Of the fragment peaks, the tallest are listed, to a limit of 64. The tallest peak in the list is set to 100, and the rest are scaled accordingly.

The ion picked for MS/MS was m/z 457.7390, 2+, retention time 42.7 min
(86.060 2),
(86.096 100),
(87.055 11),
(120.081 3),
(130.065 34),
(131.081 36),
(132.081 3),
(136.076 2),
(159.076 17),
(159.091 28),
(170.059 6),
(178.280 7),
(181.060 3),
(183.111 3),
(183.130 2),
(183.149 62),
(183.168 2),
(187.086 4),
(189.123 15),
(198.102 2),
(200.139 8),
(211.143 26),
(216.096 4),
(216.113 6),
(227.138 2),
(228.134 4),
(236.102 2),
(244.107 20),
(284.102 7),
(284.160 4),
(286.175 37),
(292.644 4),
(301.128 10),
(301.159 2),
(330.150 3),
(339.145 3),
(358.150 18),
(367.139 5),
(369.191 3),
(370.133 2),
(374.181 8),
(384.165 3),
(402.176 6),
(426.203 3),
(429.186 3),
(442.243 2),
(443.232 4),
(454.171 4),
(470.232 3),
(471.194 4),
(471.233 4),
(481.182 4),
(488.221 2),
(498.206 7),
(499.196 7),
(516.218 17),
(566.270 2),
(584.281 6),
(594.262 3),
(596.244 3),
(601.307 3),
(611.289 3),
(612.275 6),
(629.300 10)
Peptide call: SAGWNIPIG
Estimated confidence: 0.99
Theoretical neutral mass: 913.4658 Da
Error: -2.5 ppm
Share of listed intensity explained: 77%
Protein match: Serotransferrin (TF, P02787)
Location: 144-152
Taxon: Homo sapiens
Cleavage: one end was not made by the enzyme
Order not fixed by the main ion series: S1-A2, I8-G9
Fragment ions: 189.123 is y2 +IG | 286.175 is y3 +P | 159.076 is b2 +SA | 216.096 is b3 +G | 402.176 is b4 +W | 516.218 is b5 +N | 629.300 is b6 +I | 384.165 is b4-18 | 498.206 is b5-18 | 499.196 is b5-17 | 611.289 is b6-18 | 612.275 is b6-17 | 131.081 is a2 | 374.181 is a4 | 488.221 is a5 | 601.307 is a6 | 183.149 is internal IP-28 | 200.139 is internal NI-28 | 211.143 is internal IP | 216.113 is internal GW-28 | 228.134 is internal NI | 244.107 is internal GW | 301.128 is internal WN | 358.150 is internal GWN | 429.186 is internal AGWN | 471.233 is internal GWNI | 86.096 is imm L/I | 87.055 is imm N | 159.091 is imm W

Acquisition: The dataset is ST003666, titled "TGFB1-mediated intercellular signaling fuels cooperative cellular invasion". The biological source of the sample is Homo sapiens. Recorded for this sample: material: conditioned medium; strain: leader subpopulation. Proteins were subjected to digestion with trypsin. Acquisition: HCD on Thermo Orbitrap Fusion Lumos Tribrid.